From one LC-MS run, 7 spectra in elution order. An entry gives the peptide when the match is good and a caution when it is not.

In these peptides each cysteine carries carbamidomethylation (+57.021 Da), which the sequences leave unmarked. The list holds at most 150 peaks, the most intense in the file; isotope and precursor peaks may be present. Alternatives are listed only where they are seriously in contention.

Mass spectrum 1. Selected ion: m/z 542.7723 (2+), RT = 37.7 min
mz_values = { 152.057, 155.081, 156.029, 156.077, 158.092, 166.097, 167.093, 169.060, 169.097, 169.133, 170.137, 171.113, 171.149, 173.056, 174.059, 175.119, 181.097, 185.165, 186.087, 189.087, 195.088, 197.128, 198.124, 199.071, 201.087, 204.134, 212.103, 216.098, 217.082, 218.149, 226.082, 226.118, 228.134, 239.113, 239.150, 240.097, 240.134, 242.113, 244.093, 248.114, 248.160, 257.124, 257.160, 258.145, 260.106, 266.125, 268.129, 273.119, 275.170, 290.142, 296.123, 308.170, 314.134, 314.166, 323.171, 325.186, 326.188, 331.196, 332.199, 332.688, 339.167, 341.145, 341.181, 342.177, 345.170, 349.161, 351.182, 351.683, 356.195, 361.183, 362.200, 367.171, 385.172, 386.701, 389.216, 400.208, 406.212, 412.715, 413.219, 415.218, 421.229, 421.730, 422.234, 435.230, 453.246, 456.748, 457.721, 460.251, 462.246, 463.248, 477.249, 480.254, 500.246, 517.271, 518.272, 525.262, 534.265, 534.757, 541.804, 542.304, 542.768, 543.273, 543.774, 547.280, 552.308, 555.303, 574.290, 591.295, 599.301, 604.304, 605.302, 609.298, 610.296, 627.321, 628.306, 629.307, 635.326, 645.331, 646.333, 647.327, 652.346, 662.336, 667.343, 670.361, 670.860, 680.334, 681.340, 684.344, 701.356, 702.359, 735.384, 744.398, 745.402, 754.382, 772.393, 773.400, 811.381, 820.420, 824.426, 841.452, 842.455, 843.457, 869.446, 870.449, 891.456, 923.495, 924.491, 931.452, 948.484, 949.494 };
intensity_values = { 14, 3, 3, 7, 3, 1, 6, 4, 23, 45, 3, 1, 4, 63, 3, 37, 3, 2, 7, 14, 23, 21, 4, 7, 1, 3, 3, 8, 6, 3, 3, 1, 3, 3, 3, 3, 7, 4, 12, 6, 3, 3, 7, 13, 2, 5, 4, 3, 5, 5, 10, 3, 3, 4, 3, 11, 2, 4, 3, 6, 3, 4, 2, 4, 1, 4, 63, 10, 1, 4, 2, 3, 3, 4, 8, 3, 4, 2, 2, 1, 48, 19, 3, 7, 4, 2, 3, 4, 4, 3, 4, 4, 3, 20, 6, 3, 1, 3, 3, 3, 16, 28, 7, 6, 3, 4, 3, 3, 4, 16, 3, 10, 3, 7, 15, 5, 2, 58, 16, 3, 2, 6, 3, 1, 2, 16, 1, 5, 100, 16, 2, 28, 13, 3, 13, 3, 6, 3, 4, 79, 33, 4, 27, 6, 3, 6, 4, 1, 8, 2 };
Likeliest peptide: DGAPVQQVDR, confident
Elemental formula: C44H73N15O17; Protein's organism: Ruegeria pomeroyi
Fragment matches: 158.09 [y1-NH3] | 173.06 [b2] | 174.06 [b2 isotope] | 175.12 [y1] | 216.10 [a3] | 226.08 [b3-H2O] | 226.12 [int GAP] | 244.09 [b3] | 273.12 [y2-NH3] | 314.17 [y5-H2O++] | 323.17 [y5++] | 325.19 [int PVQ] | 326.19 [int PVQ isotope] | 341.15 [b4] | 356.20 [int VQQ] | 389.22 [y3] | 412.72 [y7-NH3++] | 413.22 [y7-NH3++ isotope] | 421.23 [y7++] | 421.73 [y7++ isotope] | 422.23 [y7++ 2nd isotope] | 453.25 [int PVQQ] | 456.75 [y8++] | 500.25 [y4-NH3] | 517.27 [y4] | 518.27 [y4 isotope] | 627.32 [y5-H2O] | 628.31 [y5-NH3] | 629.31 [y5-NH3 isotope] | 645.33 [y5] | 646.33 [y5 isotope] | 667.34 [int PVQQVD] | 744.40 [y6] | 745.40 [y6 isotope] | 824.43 [y7-NH3] | 841.45 [y7] | 842.46 [y7 isotope] | 843.46 [y7 2nd isotope]
Probable co-eluting peptide: HGATIEAMQK [z=2] - 195.09 [b2] | 266.13 [b3] | 275.17 [y2] | 367.17 [b4] | 406.21 [y3] | 477.25 [y4] | 480.25 [b5] | 609.30 [b6] | 680.33 [b7] | 811.38 [b8] | 820.42 [y7] | 891.46 [y8] | 948.48 [y9]

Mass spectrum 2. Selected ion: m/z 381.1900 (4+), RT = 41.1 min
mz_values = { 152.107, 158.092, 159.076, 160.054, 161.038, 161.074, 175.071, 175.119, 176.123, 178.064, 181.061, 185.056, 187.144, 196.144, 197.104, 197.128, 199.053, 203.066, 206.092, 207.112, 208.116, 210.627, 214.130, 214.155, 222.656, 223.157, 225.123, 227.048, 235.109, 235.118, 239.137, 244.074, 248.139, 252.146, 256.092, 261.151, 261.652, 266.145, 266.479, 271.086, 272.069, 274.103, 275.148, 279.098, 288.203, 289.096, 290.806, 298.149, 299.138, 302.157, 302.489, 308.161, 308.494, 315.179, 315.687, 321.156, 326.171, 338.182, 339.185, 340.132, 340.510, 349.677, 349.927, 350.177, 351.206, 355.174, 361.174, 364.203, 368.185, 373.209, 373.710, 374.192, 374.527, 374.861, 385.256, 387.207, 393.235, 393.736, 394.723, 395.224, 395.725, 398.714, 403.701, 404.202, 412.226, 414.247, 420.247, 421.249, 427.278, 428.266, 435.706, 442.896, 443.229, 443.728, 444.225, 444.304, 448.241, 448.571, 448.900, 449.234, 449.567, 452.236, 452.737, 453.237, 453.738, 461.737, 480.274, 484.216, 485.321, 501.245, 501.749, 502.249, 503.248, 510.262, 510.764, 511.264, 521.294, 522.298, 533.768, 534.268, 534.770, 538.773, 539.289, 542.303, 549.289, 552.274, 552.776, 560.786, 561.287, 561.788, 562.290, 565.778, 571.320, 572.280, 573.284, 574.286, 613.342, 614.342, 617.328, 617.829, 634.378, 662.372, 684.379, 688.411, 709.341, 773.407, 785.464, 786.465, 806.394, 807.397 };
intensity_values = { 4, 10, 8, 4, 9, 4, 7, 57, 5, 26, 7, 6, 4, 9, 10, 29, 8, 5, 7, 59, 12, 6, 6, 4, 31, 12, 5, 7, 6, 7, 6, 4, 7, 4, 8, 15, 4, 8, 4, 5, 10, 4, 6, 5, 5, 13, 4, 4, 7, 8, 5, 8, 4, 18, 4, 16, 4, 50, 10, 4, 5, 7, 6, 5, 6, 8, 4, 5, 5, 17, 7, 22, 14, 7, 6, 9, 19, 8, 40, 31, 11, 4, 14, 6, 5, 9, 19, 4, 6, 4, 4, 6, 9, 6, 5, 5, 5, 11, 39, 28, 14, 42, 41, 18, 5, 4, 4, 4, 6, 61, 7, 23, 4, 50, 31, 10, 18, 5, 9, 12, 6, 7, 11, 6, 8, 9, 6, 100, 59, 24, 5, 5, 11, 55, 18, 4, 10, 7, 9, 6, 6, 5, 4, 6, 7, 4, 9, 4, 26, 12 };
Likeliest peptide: CQLTGRPHAYYR, confident
Elemental formula: C66H100N22O18S; Protein's organism: Ruegeria pomeroyi
Fragment matches: 158.09 [y1-NH3] | 159.08 [int TG] | 175.12 [y1] | 176.12 [y1 isotope] | 207.11 [int AY-CO] | 208.12 [int AY-CO isotope] | 214.13 [int GR] | 235.11 [int AY] | 235.12 [int PH] | 271.09 [b2-H2O] | 272.07 [b2-NH3] | 289.10 [b2] | 315.18 [int TGR] | 321.16 [y2-NH3] | 338.18 [y2] | 339.19 [y2 isotope] | 340.51 [y8+++] | 349.68 [b6-H2O++] | 350.18 [b6-H2O++ isotope] | 355.17 [y5++] | 374.19 [y9+++] | 374.53 [y9+++ isotope] | 374.86 [y9+++ 2nd isotope] | 403.70 [y6++] | 404.20 [y6++ isotope] | 448.24 [int GRPH] | 484.22 [y3-NH3] | 501.25 [y3] | 502.25 [y3 isotope] | 503.25 [y3 2nd isotope] | 510.26 [y8++] | 510.76 [y8++ isotope] | 511.26 [y8++ 2nd isotope] | 552.27 [y9-NH3++] | 552.78 [y9-NH3++ isotope] | 560.79 [y9++] | 561.29 [y9++ isotope] | 561.79 [y9++ 2nd isotope] | 562.29 [y9++ 3rd isotope] | 572.28 [y4] | 573.28 [y4 isotope] | 574.29 [y4 2nd isotope] | 617.33 [y10++] | 617.83 [y10++ isotope] | 709.34 [y5] | 806.39 [y6] | 807.40 [y6 isotope]

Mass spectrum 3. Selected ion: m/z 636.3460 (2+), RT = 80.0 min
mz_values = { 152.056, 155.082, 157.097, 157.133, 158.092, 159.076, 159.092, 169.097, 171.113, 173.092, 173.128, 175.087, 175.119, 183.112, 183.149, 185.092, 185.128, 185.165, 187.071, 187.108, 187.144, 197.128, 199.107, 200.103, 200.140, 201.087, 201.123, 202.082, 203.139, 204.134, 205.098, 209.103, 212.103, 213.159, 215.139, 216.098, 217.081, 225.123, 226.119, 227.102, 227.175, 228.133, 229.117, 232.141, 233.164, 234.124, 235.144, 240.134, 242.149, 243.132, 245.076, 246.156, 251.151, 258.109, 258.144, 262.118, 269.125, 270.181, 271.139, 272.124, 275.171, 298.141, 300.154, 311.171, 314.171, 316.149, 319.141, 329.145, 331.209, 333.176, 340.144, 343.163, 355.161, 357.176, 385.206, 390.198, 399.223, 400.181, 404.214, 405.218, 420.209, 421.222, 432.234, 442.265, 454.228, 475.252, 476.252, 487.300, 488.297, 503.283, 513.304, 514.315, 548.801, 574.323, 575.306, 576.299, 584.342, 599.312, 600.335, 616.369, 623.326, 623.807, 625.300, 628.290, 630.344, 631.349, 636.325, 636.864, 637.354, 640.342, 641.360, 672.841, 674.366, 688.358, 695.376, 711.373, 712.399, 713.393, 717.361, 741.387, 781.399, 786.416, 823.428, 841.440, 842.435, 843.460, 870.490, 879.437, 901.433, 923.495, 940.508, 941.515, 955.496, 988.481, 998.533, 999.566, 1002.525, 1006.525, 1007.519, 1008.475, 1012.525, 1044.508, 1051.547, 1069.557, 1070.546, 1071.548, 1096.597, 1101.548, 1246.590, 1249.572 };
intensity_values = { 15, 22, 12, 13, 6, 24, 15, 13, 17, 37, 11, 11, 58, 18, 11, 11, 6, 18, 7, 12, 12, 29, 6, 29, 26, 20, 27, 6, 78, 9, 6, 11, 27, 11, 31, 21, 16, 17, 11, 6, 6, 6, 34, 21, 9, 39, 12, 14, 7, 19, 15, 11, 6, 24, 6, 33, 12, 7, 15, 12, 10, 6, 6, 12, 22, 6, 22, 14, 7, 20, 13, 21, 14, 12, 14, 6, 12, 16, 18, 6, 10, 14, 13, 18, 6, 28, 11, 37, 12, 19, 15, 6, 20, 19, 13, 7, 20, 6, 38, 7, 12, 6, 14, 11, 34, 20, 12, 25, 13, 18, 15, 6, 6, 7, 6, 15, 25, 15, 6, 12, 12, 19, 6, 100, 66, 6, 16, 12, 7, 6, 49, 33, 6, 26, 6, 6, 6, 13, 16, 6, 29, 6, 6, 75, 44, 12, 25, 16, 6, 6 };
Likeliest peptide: AKLEAAGAEVELA, confident
Elemental formula: C55H94N14O20; Protein's organism: Ruegeria pomeroyi
Fragment matches: 183.11 [b2-NH3] | 185.13 [y2-H2O] | 200.10 [int AAG] | 200.14 [b2] | 203.14 [y2] | 258.11 [int GAE] | 271.14 [int AAGA] | 272.12 [int EAA] | 300.15 [int AEV] | 314.17 [y3-H2O] | 329.15 [int EAAG] | 357.18 [int GAEV] | 385.21 [int LEAA] | 421.22 [b9++] | 442.27 [b4] | 513.30 [b5] | 584.34 [b6] | 641.36 [b7] | 688.36 [y7] | 695.38 [b8-NH3] | 712.40 [b8] | 741.39 [y8-H2O] | 823.43 [b9-H2O] | 841.44 [b9] | 923.50 [b10-NH3] | 940.51 [b10] | 941.52 [b10 isotope] | 1051.55 [b11-H2O] | 1069.56 [b11]
Probable co-eluting peptide: NFGIMAHIDAGK [z=2] - 204.13 [y2] | 262.12 [b2] | 275.17 [y3] | 319.14 [b3] | 390.20 [y4] | 503.28 [y5] | 640.34 [y6] | 711.37 [y7] | 1012.53 [y10]

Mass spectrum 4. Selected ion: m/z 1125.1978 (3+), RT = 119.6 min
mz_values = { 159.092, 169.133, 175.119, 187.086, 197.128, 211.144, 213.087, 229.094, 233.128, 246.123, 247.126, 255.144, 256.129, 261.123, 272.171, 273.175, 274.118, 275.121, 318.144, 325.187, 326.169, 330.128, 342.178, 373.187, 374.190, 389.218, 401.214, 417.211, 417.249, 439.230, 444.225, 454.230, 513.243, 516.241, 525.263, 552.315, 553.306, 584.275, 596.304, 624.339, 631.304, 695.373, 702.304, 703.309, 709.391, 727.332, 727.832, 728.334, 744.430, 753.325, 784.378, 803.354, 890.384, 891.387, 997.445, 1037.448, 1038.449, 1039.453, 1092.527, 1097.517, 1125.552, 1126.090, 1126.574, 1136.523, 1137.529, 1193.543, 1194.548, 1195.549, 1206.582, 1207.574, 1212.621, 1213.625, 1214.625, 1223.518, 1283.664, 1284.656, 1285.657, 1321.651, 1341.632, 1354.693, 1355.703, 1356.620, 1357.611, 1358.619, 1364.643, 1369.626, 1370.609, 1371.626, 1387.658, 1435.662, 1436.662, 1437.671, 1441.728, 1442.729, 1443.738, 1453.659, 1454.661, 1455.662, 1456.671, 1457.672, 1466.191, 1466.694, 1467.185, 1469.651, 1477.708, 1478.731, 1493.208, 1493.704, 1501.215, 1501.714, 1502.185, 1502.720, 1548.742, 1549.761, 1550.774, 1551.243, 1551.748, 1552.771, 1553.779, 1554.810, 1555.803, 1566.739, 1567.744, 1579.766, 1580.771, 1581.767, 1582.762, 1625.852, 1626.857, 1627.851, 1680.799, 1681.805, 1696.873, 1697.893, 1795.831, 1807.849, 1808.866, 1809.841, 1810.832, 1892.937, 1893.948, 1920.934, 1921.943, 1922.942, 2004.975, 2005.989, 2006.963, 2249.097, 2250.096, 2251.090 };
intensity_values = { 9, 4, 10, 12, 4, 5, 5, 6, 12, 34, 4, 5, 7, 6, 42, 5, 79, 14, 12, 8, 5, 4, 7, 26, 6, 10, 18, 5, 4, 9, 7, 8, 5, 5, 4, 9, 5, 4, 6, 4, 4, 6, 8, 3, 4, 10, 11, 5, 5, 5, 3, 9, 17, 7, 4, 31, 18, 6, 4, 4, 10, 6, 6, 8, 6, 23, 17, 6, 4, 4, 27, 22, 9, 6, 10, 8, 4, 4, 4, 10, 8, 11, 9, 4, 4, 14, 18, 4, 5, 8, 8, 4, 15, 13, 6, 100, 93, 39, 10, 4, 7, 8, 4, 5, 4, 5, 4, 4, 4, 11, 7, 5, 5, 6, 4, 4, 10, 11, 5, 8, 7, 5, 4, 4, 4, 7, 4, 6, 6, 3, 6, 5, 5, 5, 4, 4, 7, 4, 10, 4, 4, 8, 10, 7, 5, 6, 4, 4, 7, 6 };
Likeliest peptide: SWVASANSANHPFPLNNLPYGVFSTGEDEPR, confident
Elemental formula: C151H217N41O48; Protein's organism: Ruegeria pomeroyi
Fragment matches: 159.09 [imm. W] | 175.12 [y1] | 211.14 [int PL] | 229.09 [int NN] | 233.13 [int PY-CO] | 246.12 [a2] | 247.13 [a2 isotope] | 255.14 [y2-NH3] | 261.12 [int PY] | 272.17 [y2] | 273.18 [y2 isotope] | 274.12 [b2] | 275.12 [b2 isotope] | 318.14 [int PYG] | 325.19 [int PLN] | 342.18 [int PFP] | 373.19 [b3] | 374.19 [b3 isotope] | 401.21 [y3] | 417.21 [int PYGV] | 439.23 [int PLNN] | 444.23 [b4] | 513.24 [b5-H2O] | 516.24 [y4] | 552.32 [int PLNNL] | 702.30 [y6] | 703.31 [y6 isotope] | 727.33 [y13++] | 727.83 [y13++ isotope] | 728.33 [y13++ 2nd isotope] | 890.38 [y8] | 891.39 [y8 isotope] | 1037.45 [y9] | 1038.45 [y9 isotope] | 1039.45 [y9 2nd isotope] | 1136.52 [y10] | 1137.53 [y10 isotope] | 1193.54 [y11] | 1194.55 [y11 isotope] | 1195.55 [y11 2nd isotope] | 1341.63 [a13] | 1369.63 [b13] | 1453.66 [y13] | 1454.66 [y13 isotope] | 1455.66 [y13 2nd isotope] | 1456.67 [y13 3rd isotope] | 1501.22 [y28++] | 1501.71 [y28++ isotope] | 1548.74 [y14-H2O] | 1566.74 [y14] | 1567.74 [y14 isotope] | 1579.77 [b15] | 1580.77 [b15 isotope] | 1581.77 [b15 2nd isotope] | 1582.76 [b15 3rd isotope] | 1680.80 [y15] | 1681.81 [y15 isotope] | 1807.85 [b17] | 1808.87 [b17 isotope] | 1892.94 [a18] | 1893.95 [a18 isotope] | 1920.93 [b18] | 1921.94 [b18 isotope] | 1922.94 [b18 2nd isotope] | 2004.98 [y18] | 2005.99 [y18 isotope] | 2249.10 [y20] | 2250.10 [y20 isotope] | 2251.09 [y20 2nd isotope]

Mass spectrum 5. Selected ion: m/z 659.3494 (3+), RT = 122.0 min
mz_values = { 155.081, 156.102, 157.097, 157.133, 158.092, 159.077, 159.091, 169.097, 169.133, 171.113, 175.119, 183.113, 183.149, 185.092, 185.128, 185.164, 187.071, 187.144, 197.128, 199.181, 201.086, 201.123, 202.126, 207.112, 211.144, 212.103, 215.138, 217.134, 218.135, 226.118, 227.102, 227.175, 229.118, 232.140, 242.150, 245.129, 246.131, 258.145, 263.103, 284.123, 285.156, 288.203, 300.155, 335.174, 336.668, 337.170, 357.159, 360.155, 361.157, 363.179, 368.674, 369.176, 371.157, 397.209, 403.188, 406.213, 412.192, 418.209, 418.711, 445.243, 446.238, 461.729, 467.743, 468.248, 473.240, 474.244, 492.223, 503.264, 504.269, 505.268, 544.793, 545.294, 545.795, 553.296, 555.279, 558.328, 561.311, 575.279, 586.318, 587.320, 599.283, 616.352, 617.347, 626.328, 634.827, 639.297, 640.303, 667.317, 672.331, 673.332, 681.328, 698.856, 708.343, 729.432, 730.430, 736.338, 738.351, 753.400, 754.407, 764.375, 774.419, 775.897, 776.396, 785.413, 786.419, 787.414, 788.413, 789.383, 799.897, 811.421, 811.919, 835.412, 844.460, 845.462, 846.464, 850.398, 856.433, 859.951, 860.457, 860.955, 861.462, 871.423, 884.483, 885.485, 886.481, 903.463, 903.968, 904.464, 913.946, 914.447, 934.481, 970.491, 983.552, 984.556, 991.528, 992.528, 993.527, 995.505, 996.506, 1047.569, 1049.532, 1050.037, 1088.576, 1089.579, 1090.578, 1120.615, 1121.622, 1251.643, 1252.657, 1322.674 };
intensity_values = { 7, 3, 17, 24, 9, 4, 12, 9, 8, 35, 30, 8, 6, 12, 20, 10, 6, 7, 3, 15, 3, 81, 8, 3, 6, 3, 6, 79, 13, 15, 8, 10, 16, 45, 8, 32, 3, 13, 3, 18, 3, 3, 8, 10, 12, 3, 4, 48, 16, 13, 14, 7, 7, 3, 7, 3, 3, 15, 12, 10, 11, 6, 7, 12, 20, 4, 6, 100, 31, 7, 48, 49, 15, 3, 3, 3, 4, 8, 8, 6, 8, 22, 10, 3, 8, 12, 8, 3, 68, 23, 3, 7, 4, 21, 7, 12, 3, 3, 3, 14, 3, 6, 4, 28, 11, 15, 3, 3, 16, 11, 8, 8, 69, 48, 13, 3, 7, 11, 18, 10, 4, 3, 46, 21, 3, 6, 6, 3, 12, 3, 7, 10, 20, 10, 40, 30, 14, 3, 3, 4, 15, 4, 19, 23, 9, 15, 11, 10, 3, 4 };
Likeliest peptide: GLSPADLAMHVVLPEVDGR, confident
Elemental formula: C86H142N24O27S; Protein's organism: Ruegeria pomeroyi
Fragment matches: 158.09 [y1-NH3] | 171.11 [b2] | 175.12 [y1] | 232.14 [y2] | 258.15 [b3] | 284.12 [int PAD] | 300.16 [int ADL] | 336.67 [y6++] | 337.17 [y6++ isotope] | 371.16 [int SPAD] | 397.21 [int PADL] | 446.24 [y4] | 468.25 [int PADLA] | 575.28 [y5] | 599.28 [int PADLAM] | 626.33 [y11++] | 672.33 [y6] | 673.33 [y6 isotope] | 775.90 [y14++] | 776.40 [y14++ isotope] | 785.41 [y7] | 786.42 [y7 isotope] | 811.42 [y15++] | 811.92 [y15++ isotope] | 859.95 [y16++] | 860.46 [y16++ isotope] | 860.96 [y16++ 2nd isotope] | 861.46 [y16++ 3rd isotope] | 884.48 [y8] | 885.49 [y8 isotope] | 886.48 [y8 2nd isotope] | 903.46 [y17++] | 903.97 [y17++ isotope] | 904.46 [y17++ 2nd isotope] | 983.55 [y9] | 984.56 [y9 isotope] | 1120.62 [y10] | 1121.62 [y10 isotope] | 1251.64 [y11] | 1252.66 [y11 isotope]
Probable co-eluting peptide: DIPFDLLPAGMK [z=2] - 229.12 [b2] | 335.17 [y3] | 406.21 [y4] | 473.24 [b4] | 503.26 [y5] | 616.35 [y6] | 729.43 [y7] | 844.46 [y8] | 991.53 [y9] | 1088.58 [y10]

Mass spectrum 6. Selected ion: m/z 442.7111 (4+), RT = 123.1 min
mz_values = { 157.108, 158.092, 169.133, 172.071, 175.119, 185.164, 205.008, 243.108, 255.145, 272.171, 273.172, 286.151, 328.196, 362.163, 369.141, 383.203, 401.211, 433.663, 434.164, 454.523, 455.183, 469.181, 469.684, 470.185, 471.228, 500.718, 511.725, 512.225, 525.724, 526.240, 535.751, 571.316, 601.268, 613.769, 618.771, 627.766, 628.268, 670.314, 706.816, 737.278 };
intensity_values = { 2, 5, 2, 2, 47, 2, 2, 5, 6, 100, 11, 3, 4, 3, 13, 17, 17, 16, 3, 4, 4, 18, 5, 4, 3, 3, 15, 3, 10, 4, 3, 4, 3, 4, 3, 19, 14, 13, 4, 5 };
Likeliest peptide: CFDDNERLTLPMTR, possible
Fragment matches: 157.11 [y1-H2O] | 158.09 [y1-NH3] | 175.12 [y1] | 469.18 [b7++] | 469.68 [b7++ isotope] | 470.19 [b7++ 2nd isotope] | 525.72 [b8++]

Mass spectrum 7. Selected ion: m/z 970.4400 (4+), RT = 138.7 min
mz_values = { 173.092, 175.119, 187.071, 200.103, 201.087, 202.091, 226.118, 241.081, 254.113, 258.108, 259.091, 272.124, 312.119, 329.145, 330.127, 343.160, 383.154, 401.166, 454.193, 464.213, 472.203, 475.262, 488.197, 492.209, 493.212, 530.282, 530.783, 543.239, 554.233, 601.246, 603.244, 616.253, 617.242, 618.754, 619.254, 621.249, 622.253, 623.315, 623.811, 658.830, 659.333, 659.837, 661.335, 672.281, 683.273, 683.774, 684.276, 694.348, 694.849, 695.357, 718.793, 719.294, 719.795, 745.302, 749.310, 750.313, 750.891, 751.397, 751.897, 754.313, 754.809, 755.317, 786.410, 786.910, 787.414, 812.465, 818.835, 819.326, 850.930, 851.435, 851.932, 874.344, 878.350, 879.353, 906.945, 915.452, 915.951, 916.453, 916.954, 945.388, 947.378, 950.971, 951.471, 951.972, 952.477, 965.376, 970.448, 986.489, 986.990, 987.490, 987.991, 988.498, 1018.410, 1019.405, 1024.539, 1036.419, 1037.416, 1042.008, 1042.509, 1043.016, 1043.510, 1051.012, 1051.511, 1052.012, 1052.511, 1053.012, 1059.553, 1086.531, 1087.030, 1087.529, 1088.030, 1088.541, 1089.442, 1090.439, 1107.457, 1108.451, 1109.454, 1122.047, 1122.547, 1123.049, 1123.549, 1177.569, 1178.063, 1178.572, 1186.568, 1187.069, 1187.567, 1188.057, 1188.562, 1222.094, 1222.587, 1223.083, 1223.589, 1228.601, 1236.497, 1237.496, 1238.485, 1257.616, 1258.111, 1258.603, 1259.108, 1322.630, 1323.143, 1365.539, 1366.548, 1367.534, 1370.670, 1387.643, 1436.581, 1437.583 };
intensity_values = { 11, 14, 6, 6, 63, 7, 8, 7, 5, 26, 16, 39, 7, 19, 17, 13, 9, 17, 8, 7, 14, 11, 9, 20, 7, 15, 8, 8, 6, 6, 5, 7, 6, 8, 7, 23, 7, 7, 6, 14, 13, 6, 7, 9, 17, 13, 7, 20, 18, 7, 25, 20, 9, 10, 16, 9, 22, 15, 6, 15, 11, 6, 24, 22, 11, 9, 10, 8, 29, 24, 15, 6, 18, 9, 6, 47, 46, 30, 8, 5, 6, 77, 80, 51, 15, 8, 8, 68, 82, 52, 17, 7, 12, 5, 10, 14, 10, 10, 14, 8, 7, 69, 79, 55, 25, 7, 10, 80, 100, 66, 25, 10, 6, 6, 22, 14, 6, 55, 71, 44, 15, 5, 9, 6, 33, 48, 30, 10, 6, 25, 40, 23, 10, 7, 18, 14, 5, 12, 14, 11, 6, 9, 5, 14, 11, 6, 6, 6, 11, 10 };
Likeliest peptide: AGEAYEGAESAAEEAAEAAEAAEEALAAADELRGETQAR, confident
Elemental formula: C158H248N46O68; Protein's organism: Ruegeria pomeroyi
Fragment matches: 173.09 [int EA-CO] | 175.12 [y1] | 187.07 [int GE] | 200.10 [int QA] | 201.09 [int EA] | 202.09 [int EA isotope] | 241.08 [int EE-H2O] | 254.11 [int AAE-H2O] | 258.11 [b3] | 259.09 [int EE] | 272.12 [int AAE] | 312.12 [int AEE-H2O] | 329.15 [b4] | 330.13 [int AEE] | 343.16 [int AAEA] | 401.17 [int AAEE] | 464.21 [a5] | 475.26 [y4] | 492.21 [b5] | 493.21 [b5 isotope] | 530.28 [y9++] | 530.78 [y9++ isotope] | 603.24 [b6-H2O] | 621.25 [b6] | 622.25 [b6 isotope] | 623.32 [y11++] | 623.81 [y11++ isotope] | 658.83 [y12++] | 659.33 [y12++ isotope] | 659.84 [y12++ 2nd isotope] | 694.35 [y13++] | 694.85 [y13++ isotope] | 695.36 [y13++ 2nd isotope] | 749.31 [b8] | 750.31 [b8 isotope] | 750.89 [y14++] | 751.40 [y14++ isotope] | 751.90 [y14++ 2nd isotope] | 786.41 [y15++] | 786.91 [y15++ isotope] | 787.41 [y15++ 2nd isotope] | 850.93 [y16++] | 851.44 [y16++ isotope] | 851.93 [y16++ 2nd isotope] | 878.35 [b9] | 879.35 [b9 isotope] | 906.95 [y17-NH3++] | 915.45 [y17++] | 915.95 [y17++ isotope] | 916.45 [y17++ 2nd isotope] | 916.95 [y17++ 3rd isotope] | 947.38 [b10-H2O] | 950.97 [y18++] | 951.47 [y18++ isotope] | 951.97 [y18++ 2nd isotope] | 952.48 [y18++ 3rd isotope] | 965.38 [b10] | 986.49 [y19++] | 986.99 [y19++ isotope] | 987.49 [y19++ 2nd isotope] | 987.99 [y19++ 3rd isotope] | 1018.41 [b11-H2O] | 1019.41 [b11-H2O isotope] | 1036.42 [b11] | 1037.42 [b11 isotope] | 1042.01 [y20-H2O++] | 1042.51 [y20-H2O++ isotope] | 1043.02 [y20-H2O++ 2nd isotope] | 1043.51 [y20-H2O++ 3rd isotope] | 1051.01 [y20++] | 1051.51 [y20++ isotope] | 1052.01 [y20++ 2nd isotope] | 1052.51 [y20++ 3rd isotope] | 1059.55 [y9] | 1086.53 [y21++] | 1087.03 [y21++ isotope] | 1087.53 [y21++ 2nd isotope] | 1088.03 [y21++ 3rd isotope] | 1089.44 [b12-H2O] | 1090.44 [b12-H2O isotope] | 1107.46 [b12] | 1108.45 [b12 isotope] | 1109.45 [b12 2nd isotope] | 1122.05 [y22++] | 1122.55 [y22++ isotope] | 1123.05 [y22++ 2nd isotope] | 1123.55 [y22++ 3rd isotope] | 1177.57 [y23-H2O++] | 1178.06 [y23-NH3++] | 1178.57 [y23-NH3++ isotope] | 1186.57 [y23++] | 1187.07 [y23++ isotope] | 1187.57 [y23++ 2nd isotope] | 1222.09 [y24++] | 1222.59 [y24++ isotope] | 1223.08 [y24++ 2nd isotope] | 1223.59 [y24++ 3rd isotope] | 1228.60 [y11-NH3] | 1236.50 [b13] | 1237.50 [b13 isotope] | 1257.62 [y25++] | 1258.11 [y25++ isotope] | 1258.60 [y25++ 2nd isotope] | 1259.11 [y25++ 3rd isotope] | 1365.54 [b14] | 1366.55 [b14 isotope] | 1370.67 [y13-NH3] | 1436.58 [b15] | 1437.58 [b15 isotope]

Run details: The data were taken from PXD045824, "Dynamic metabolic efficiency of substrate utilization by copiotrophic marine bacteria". Organisms in this study: Alteromonas macleodii and Ruegeria pomeroyi DSS-3. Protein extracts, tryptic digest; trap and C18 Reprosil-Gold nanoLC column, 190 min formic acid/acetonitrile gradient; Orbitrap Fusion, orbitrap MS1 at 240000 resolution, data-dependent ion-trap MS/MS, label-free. Experimental condition: strain: DSS-3; material: cells; medium: glucose + acetate. For digestion, trypsin was used. The instrument in this experiment was Orbitrap Fusion.